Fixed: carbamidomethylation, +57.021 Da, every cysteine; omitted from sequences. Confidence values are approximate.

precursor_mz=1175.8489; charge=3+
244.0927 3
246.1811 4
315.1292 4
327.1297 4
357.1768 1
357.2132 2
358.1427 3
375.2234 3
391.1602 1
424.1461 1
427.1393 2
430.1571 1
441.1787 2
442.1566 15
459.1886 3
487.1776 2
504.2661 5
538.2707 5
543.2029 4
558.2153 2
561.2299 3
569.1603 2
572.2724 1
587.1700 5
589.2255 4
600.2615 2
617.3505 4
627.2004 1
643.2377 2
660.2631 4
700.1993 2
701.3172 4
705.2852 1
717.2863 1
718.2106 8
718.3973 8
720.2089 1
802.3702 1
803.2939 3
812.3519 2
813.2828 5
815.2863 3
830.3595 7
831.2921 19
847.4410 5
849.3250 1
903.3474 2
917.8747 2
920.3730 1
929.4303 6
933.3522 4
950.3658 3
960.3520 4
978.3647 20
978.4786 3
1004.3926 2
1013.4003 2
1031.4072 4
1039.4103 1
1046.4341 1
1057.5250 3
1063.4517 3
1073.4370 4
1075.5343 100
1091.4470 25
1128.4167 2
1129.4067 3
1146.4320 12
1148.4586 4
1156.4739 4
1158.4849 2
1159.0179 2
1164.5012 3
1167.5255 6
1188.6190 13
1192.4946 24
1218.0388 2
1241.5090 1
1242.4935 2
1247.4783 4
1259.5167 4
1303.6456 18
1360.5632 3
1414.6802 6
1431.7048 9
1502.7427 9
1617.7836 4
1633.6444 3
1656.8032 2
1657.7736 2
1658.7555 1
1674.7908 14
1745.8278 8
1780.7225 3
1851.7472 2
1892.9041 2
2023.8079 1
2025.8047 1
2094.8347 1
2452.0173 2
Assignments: 246.1811: y2, 375.2234: y3, 504.2661: y4, 617.3505: y5, 718.3973: y6, 847.4410: y7, 978.4786: y8, 1075.5343: y9, 538.2707: y9^2, 1188.6190: y10, 1303.6456: y11, 1431.7048: y12, 1502.7427: y13, 1674.7908: y15, 1745.8278: y16, 1892.9041: y17, 1167.5255: y21^2, 1218.0388: y22^2, 427.1393: b3, 587.1700: b4, 718.2106: b5, 831.2921: b6, 978.3647: b7, 1091.4470: b8, 1192.4946: b9, 1633.6444: b13, 1780.7225: b14, 1851.7472: b15, 2023.8079: b17, 2094.8347: b18, 357.2132: y3-H2O, 1057.5250: y9-H2O, 1414.6802: y12-NH3, 1657.7736: y15-NH3, 1159.0179: y21-NH3^2, 569.1603: b4-H2O, 700.1993: b5-H2O, 813.2828: b6-H2O, 960.3520: b7-H2O, 1073.4370: b8-H2O, 1039.4103: b18-NH3^2, 950.3658: a7, 1063.4517: a8, 1164.5012: a9, 244.0927: int QD, 315.1292: int DAQ, 327.1297: int PDN, 357.1768: int QDI, 358.1427: int PME, 391.1602: int DFAG, 430.1571: int DAQD, 442.1566: int PDND, 459.1886: int PMET, 572.2724: int PMETL, 589.2255: int PDNDF, 660.2631: int PDNDFA, 701.3172: int PMETLE
Sequence: ECHCMLFLTPDNDFAGDAQDIPMETLEEVK (99%)
Modifications: only the fixed ones
Formula: C150H229N37O53S4
Monoisotopic mass: 3524.5244 Da
Share of listed intensity explained: 79%
Bond coverage: 22 of 29
Protein match: Ferredoxin-thioredoxin reductase, catalytic chain (ftrC, Q55389)

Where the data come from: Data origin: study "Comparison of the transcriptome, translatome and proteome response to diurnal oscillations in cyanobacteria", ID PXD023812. Source organism: Synechocystis sp. PCC 6803 substr. GT-I. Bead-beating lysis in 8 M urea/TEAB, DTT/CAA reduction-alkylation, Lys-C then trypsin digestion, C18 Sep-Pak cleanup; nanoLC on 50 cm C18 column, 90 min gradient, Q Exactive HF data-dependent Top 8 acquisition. The digesting enzyme was trypsin. The spectra come from Q Exactive HF, and fragmentation was by HCD.